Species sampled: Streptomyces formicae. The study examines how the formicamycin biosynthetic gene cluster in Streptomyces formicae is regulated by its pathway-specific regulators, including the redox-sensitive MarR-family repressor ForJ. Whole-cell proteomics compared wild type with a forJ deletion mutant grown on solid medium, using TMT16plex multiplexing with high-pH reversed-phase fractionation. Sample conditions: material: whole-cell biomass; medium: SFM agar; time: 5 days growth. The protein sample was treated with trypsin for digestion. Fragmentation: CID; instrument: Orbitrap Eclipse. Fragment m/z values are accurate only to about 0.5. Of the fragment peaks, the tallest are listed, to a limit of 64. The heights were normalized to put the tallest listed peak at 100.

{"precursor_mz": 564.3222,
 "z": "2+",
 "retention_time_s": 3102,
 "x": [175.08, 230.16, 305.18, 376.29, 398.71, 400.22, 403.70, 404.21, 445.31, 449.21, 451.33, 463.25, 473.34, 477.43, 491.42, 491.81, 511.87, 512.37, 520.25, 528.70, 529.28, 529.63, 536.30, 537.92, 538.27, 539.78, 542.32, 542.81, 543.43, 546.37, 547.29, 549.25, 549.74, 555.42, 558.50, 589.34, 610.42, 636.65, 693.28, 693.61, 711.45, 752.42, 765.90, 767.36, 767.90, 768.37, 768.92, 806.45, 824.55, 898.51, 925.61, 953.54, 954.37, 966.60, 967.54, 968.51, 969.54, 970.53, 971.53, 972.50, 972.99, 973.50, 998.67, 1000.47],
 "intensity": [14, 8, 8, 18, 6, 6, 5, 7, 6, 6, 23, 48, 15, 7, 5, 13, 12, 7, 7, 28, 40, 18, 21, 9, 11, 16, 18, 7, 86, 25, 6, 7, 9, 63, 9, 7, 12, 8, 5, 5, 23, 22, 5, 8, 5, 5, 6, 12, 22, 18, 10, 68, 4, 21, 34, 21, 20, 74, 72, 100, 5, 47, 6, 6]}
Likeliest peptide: (tmtpro)-AYATLER, almost certain
Formula: C44[13C]7H83N11[15N]2O15 | Calculated monoisotopic mass: 1126.6307 Da | Precursor mass error: -0.8 ppm | Bonds covered: 6 of 6 | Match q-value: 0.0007 | Protein: Alkanesulfonate monooxygenase (KY5_1431, A0A291Q419) | Protein positions: 244-250 | Species: Streptomyces formicae | Observed mass: 1126.630 Da | Residues the ladder does not order: none
Peaks accounted for: 175.08 y1, 376.29 b1, 400.22 y3-NH3, 555.42 parent-H2O^2, 589.34 y5, 610.42 b3, 711.45 b4, 752.42 y6, 806.45 b5-H2O, 824.55 b5, 925.61 a6, 953.54 b6, 954.37 b6+i